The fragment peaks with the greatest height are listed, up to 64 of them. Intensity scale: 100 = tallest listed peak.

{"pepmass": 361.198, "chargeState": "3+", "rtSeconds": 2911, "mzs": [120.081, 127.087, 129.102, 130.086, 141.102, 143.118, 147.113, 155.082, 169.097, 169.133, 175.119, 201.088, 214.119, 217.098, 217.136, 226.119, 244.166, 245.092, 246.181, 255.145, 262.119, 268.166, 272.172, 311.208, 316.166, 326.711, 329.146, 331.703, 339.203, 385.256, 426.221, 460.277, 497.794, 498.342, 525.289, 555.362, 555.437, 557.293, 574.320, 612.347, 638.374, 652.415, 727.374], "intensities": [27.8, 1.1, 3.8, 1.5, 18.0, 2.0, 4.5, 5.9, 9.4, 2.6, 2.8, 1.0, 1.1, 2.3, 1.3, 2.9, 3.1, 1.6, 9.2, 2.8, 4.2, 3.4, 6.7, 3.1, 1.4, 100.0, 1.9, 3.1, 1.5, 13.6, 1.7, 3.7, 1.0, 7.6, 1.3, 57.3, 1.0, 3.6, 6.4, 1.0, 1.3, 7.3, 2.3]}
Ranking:
1. KHMKIHC(+57.02)K [0.60]
2. anything else [0.40]
Neutral mass: 1080.572 Da
Labelled peaks: 129.10 = y1-H2O, 130.09 = y1-NH3, 147.11 = y1, 525.29 = b4, 557.29 = y4, 638.37 = b5

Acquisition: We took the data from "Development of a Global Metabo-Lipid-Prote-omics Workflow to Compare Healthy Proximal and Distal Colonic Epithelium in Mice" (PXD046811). Sample origin: Mus musculus. Sample details: genotype: wild type; health: healthy. The protease used was trypsin. Run on Q Exactive HF-X, fragmented with HCD.